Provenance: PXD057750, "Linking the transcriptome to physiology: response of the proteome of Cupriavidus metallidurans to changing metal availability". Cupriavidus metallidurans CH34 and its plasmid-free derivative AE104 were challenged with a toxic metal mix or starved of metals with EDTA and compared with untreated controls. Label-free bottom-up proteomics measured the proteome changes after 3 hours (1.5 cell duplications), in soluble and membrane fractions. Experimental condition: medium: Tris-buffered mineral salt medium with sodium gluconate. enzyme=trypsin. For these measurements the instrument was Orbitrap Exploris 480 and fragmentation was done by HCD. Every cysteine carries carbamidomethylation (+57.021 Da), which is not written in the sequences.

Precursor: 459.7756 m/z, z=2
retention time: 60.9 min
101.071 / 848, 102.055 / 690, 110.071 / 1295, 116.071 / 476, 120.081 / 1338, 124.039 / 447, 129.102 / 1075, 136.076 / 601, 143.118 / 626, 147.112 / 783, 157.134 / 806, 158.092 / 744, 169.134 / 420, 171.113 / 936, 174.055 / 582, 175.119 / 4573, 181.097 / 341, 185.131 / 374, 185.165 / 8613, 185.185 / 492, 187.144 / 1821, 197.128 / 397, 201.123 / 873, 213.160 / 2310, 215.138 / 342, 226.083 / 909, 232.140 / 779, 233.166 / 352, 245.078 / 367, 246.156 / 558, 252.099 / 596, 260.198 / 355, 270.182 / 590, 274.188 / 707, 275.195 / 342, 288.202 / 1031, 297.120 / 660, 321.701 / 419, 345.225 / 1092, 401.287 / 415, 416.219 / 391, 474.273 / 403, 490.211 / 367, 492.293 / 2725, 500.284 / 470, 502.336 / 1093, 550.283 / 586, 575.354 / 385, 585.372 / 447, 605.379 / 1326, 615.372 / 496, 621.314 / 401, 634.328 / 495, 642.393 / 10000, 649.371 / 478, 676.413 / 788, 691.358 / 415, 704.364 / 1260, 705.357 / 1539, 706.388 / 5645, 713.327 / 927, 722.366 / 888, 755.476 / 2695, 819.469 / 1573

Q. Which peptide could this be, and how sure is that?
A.
1. VLGM[Oxidation]TLLR (confident, 99%)

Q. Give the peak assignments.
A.
| m/z | ion |
|---|---|
| 158.09 | y1-17 |
| 175.12 | y1 |
| 185.17 | a2 |
| 213.16 | b2 |
| 270.18 | b3 |
| 288.20 | y2 |
| 401.29 | y3 |
| 502.34 | y4 |
| 585.37 | y5-64 |
| 642.39 | y6-64 |
| 649.37 | y5 |
| 706.39 | y6 |
| 755.48 | y7-64 |
| 819.47 | y7 |
Looks chimeric with: ENALFLGR (2+), giving y2 232.14, y3 345.23, y4 492.29, y5 605.38, y6 676.41